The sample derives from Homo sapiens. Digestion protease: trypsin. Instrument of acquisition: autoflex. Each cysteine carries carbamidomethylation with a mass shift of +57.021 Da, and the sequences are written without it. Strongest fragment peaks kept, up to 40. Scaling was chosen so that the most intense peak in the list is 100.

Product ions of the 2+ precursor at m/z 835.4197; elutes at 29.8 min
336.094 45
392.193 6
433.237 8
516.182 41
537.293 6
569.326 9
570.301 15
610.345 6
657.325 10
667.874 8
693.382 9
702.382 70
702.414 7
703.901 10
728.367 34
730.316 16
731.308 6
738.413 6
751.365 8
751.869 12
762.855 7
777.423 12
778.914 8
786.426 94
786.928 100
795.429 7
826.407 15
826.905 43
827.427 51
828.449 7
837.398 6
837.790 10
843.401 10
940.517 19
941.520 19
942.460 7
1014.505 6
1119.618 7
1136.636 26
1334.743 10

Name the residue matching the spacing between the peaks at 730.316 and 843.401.
With a residue mass of 113.084, leucine or isoleucine (L/I) matches the gap of 113.085.

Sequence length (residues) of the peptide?
Residues: 16.

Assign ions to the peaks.
y4 433.237
y5 570.301
y6 657.325
y7 728.367
y8 827.427
y9 940.517
y11 1136.636
y13 1334.743
y13++ 667.874
y14++ 751.365
b3 336.094
b7 730.316
b8 843.401
b9 942.460
y11-NH3 1119.618
y12-H2O++ 610.345
y14-H3PO4++ 702.382
b5-H2O 516.182
precursor-H3PO4++ 786.426
precursor-H2O++ 826.407
precursor-NH3++ 826.905
y14++ M+1 751.869
precursor-H3PO4++ M+1 786.928
y9 M+1 941.520

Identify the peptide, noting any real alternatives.
PAS[Phospho]PTPVIVASHTANK (99%)

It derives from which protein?
Coatomer subunit beta' (COPB2, P35606), residues 857 to 872.

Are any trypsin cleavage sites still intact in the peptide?
Missed cleavages: none.

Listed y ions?
y4, y5, y6, y7, y8, y9, y11, y13 and y14.